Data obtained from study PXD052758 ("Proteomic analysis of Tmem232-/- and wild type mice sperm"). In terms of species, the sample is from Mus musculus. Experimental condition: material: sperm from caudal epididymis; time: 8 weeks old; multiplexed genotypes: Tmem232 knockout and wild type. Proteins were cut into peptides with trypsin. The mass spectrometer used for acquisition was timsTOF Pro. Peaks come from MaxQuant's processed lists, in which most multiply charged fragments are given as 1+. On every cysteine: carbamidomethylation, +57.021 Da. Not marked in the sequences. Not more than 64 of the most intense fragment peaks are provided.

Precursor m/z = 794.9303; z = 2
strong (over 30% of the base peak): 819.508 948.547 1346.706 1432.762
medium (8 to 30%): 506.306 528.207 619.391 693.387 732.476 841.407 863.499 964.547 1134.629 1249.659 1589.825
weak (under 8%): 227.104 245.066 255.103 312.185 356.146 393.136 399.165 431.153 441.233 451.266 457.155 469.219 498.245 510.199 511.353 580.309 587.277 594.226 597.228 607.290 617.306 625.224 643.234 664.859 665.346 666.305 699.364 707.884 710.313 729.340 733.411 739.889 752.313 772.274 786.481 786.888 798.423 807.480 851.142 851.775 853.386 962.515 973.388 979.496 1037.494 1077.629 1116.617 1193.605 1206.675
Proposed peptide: GVPEELTGLLEYLR, 99%
Molecular formula: C72H117N17O23
Monoisotopic mass: 1587.8508 Da
Precursor error: -3.0 ppm
Explained intensity: 29%
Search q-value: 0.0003
Protein match: Transient receptor potential cation channel subfamily V member 2 (Trpv2, Q9WTR1)
Protein positions: 82-95
Order not shown by the fragments: G1-V2, P3-E4, G8-L9, Y12-R14
Explained peaks:
356.146: int PEE
451.266: y3
580.309: y4
693.387: y5
707.884: y12-H2O²⁺
863.499: y7
964.547: y8
1077.629: y9
1206.675: y10
1432.762: y12